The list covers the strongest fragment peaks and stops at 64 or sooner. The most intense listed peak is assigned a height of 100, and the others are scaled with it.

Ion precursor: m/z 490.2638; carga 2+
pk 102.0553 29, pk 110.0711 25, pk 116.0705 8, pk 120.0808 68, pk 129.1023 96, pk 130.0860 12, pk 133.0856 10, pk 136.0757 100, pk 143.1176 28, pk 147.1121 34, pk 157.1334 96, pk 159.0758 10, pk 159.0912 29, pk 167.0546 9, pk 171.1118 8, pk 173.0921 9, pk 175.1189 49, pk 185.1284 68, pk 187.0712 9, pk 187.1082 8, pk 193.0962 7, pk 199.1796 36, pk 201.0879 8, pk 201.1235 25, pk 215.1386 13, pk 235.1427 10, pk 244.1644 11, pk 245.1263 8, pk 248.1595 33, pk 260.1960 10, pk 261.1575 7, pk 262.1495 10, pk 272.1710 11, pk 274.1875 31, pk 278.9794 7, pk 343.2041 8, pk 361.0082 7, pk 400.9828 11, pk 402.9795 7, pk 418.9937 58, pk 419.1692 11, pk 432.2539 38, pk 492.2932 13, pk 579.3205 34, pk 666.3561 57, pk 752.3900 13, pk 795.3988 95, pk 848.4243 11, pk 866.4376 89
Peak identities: 102.0553 [immonium E], 120.0808 [immonium F], 143.1176 [internal-GL-CO], 157.1334 [a2], 171.1118 [internal-GL], 173.0921 [internal-AE-CO], 175.1189 [y1], 185.1284 [b2], 201.0879 [internal-AE], 201.1235 [internal-LS], 245.1263 [y2-NH3], 262.1495 [y2], 432.2539 [y4], 579.3205 [y5], 666.3561 [y6], 795.3988 [y7], 848.4243 [y8-H2O], 866.4376 [y8]
Call: IAESFGLSR - confident, 99%
Modified residues: none
Calculated mass: 978.5134 Da
Explained intensity: 53%
Bonds covered: 7 of 8
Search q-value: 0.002

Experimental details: Proteolytic enzyme: trypsin. The instrument was Q Exactive HF, and the fragmentation method was HCD.